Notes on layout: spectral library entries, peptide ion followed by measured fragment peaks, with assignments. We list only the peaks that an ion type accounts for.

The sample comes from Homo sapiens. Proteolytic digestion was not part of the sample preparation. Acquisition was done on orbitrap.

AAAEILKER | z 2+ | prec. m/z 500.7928
(86.097 276) [immonium L/I]
(115.087 287) [a2]
(143.082 518) [b2]
(173.092 73) [int(AE-CO)]
(175.120 274) [y1]
(201.087 167) [int(AE)]
(214.119 174) [b3]
(343.162 164) [b4]
(432.257 184) [y3]
(545.342 473) [y4]
(658.425 528) [y5]
(769.450 119) [y6-H2O]
(787.469 448) [y6]
(858.505 999) [y7]
(929.543 328) [y8]
Estimated confidence: 99%

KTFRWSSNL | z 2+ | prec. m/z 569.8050
(84.082 999) [immonium K-NH3]
(86.097 571) [immonium L/I]
(87.056 98) [immonium N]
(101.108 72) [a1]
(120.082 101) [immonium F]
(132.102 117) [y1]
(229.118 94) [y2-NH3]
(246.145 65) [y2]
(495.747 184) [b8-NH3 2+]
(504.257 131) [b8 2+]
(893.468 94) [b7]
(909.457 398) [y7]
(1007.509 103) [b8]
(1010.506 704) [y8]
(1138.600 956) [parent]
Estimated confidence: 99%

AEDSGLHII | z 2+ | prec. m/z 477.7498
(86.097 860) [immonium L/I]
(102.056 309) [immonium E]
(110.072 264) [immonium H]
(132.103 197) [y1]
(173.093 999) [a2]
(201.088 524) [b2]
(308.172 80) [int(GLH)]
(382.247 235) [y3]
(395.202 115) [int(SGLH)]
(552.351 73) [y5]
(639.382 112) [y6]
(754.413 454) [y7]
Estimated confidence: 99%

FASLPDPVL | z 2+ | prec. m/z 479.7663
(72.082 999) [immonium V]
(86.097 818) [immonium L/I]
(120.081 376) [immonium F]
(132.102 722) [y1]
(169.134 251) [int(PV-CO)]
(185.094 65) [int(PD-CO)]
(191.118 211) [a2]
(197.129 199) [int(PV)]
(201.124 77) [int(SL)]
(213.088 292) [int(PD)]
(219.113 237) [b2]
(288.134 299) [b3-H2O]
(306.145 292) [b3]
(310.141 116) [int(PDP)]
(326.171 69) [int(LPD)]
(328.224 184) [y3]
(391.236 187) [a4]
(401.220 435) [b4-H2O]
(409.210 151) [int(PDPV)]
(413.205 92) [int(SLPD)]
(419.230 349) [b4]
(540.305 64) [y5]
(613.297 161) [b6-H2O]
(631.310 527) [b6]
(710.352 93) [b7-H2O]
(728.360 198) [b7]
Estimated confidence: 99%